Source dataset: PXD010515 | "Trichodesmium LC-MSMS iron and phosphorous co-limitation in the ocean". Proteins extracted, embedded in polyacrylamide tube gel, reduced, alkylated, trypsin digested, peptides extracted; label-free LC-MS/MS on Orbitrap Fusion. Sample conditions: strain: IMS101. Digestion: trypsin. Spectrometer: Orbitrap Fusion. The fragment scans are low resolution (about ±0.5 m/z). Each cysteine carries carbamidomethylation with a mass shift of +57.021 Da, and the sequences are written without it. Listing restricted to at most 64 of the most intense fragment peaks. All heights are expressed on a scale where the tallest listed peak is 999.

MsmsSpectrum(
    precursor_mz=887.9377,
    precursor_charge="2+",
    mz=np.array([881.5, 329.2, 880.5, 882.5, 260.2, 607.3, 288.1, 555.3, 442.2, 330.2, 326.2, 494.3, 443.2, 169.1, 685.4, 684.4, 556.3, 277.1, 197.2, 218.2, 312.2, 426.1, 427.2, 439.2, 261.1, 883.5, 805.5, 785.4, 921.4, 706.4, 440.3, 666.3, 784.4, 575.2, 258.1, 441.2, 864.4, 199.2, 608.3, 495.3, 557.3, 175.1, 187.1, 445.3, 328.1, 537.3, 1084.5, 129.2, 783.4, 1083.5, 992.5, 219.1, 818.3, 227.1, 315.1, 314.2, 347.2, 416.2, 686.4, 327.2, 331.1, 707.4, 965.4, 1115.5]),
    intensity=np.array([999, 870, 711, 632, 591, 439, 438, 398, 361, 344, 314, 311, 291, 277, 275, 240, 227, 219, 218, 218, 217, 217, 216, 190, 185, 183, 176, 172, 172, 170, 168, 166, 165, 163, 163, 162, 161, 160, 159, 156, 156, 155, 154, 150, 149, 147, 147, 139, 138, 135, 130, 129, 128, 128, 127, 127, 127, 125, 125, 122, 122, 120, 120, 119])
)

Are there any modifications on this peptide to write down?
None to report.

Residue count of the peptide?
Number of residues: 14.

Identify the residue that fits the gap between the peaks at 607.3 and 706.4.
gap=99.1; residue=valine (V); residue mass=99.1

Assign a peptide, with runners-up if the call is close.
TWQEFYDVVLFEAK
Match confidence: confident
Alternatives: none close

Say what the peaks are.
218.2 [y2] | 260.2 [a2] | 288.1 [b2] | 347.2 [y3] | 416.2 [b3] | 494.3 [y4] | 607.3 [y5] | 608.3 [y5 M+1] | 706.4 [y6] | 805.5 [y7] | 1083.5 [y9]